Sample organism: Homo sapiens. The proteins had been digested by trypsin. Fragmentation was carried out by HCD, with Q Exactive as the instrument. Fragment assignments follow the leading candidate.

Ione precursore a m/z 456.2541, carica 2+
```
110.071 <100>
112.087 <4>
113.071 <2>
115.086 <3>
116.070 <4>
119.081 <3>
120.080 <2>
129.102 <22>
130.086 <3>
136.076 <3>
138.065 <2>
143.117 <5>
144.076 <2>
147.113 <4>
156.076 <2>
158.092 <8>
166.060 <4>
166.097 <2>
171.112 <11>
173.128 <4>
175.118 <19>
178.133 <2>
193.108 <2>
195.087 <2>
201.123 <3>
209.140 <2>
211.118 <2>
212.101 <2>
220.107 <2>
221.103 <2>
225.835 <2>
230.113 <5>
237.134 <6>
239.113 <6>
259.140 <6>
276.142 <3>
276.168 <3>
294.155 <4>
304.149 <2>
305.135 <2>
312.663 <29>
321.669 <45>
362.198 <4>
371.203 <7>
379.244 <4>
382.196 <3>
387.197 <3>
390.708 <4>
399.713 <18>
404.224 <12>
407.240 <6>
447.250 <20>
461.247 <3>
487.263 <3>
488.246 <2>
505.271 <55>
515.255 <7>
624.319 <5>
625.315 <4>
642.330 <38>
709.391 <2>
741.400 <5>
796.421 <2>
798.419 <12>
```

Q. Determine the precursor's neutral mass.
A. 910.494 Da, i.e. (m/z − 1.00728) × 2.

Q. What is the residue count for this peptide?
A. It has 8 residues.

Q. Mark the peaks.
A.
175.118,y1 +R
276.168,y2 +T
404.224,y3 +Q
505.271,y4 +T
642.330,y5 +H
321.669,y5++
741.400,y6 +V
371.203,y6++
798.419,y7 +G
399.713,y7++
171.112,b2 +LG
407.240,b4 +VH
158.092,y1-NH3
259.140,y2-NH3
387.197,y3-NH3
487.263,y4-H2O
488.246,y4-NH3
624.319,y5-H2O
312.663,y5-H2O++
362.198,y6-H2O++
390.708,y7-H2O++
143.117,a2
379.244,a4
447.250,parent-H2O++
209.140,int. VH-CO
211.118,int. HT-CO
212.101,int. TQ-H2O
221.103,int. HT-H2O
230.113,int. TQ
237.134,int. VH
239.113,int. HT
294.155,int. GVH
110.071,Imm-H
112.087,Imm-R-NH3

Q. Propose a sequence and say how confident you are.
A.
- LGVHTQTR: very strong, 99%